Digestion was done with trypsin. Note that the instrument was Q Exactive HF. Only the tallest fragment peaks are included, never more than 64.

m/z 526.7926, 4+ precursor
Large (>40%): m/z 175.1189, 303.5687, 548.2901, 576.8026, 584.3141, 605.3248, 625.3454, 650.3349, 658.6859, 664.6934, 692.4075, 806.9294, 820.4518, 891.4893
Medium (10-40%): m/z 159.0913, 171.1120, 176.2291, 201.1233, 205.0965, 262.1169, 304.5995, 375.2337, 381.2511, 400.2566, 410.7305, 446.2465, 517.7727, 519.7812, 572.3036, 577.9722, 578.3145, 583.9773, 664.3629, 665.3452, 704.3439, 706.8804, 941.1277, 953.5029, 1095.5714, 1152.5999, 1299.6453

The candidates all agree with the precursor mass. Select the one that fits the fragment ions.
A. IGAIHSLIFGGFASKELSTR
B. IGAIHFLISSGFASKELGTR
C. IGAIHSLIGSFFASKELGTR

IGAIHSLIFGGFASKELSTR, choice A. Match counts for b and y ions: 18 for A, 7 for B and 10 for C.

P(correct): 99%
Fragment ions:
- 171.1120: b_2
- 175.1189: y_1
- 201.1233: int. SL
- 205.0965: int. FG
- 262.1169: int. FGG
- 410.7305: y_7²⁺
- 446.2465: y_8²⁺
- 519.7812: y_9²⁺
- 548.2901: y_10²⁺
- 576.8026: y_11²⁺
- 583.9773: y_16³⁺
- 584.3141: y_16³⁺ isotope
- 605.3248: y_5
- 650.3349: y_12²⁺
- 664.3629: y_19³⁺
- 692.4075: b_7
- 706.8804: y_13²⁺
- 806.9294: y_15²⁺
- 820.4518: y_7
- 891.4893: y_8
- 1095.5714: y_10
- 1152.5999: y_11